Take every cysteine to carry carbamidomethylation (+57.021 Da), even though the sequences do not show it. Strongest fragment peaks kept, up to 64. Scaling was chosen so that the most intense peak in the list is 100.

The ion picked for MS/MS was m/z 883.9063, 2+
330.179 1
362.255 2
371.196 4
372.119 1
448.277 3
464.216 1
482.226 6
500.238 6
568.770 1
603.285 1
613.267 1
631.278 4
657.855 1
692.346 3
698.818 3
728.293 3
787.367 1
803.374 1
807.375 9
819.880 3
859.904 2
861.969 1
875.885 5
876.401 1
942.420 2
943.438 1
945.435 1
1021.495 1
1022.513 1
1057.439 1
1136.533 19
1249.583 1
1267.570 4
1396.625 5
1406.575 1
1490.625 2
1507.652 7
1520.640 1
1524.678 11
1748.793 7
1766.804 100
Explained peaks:
- 448.277: y4
- 692.346: y6 +DE
- 807.375: y7 +D
- 1021.495: y8 +K(hib)
- 1136.533: y9 +D
- 568.770: y9²⁺
- 1267.570: y10 +M
- 1396.625: y11 +E
- 698.818: y11²⁺
- 1524.678: y12 +Q
- 371.196: b3 +ELQ
- 500.238: b4 +E
- 631.278: b5 +M
- 1406.575: b11
- 1249.583: y10-H2O
- 1507.652: y12-NH3
- 482.226: b4-H2O
- 613.267: b5-H2O
- 728.293: b6-H2O
- 942.420: b7-H2O
- 1057.439: b8-H2O
- 603.285: a5
- 1766.804: p
Proposed sequence: ELQEMDK(hib)DDESLTK
Confidence in the match: 0.90
PTMs: hydroxyisobutyrylation on K7
Precursor error: +3.0 ppm
Matched intensity: 85%
Bonds covered: 9 of 13
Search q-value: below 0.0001
From protein: Rho GDP-dissociation inhibitor 2 (Arhgdib, Q61599)
Position in protein: 33-46
Organism: Mus musculus
Precursor neutral mass: 1765.798 Da
Stretches of unproven order: E1-L2, D9-E10, L12-K14

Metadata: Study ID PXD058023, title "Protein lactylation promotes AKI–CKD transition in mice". Species: Mus musculus. Experimental condition: material: kidney. The protease used was trypsin. Tandem mass spectra were obtained on timsTOF Pro. Fragments with a clear isotope pattern were recalculated as singly charged ions.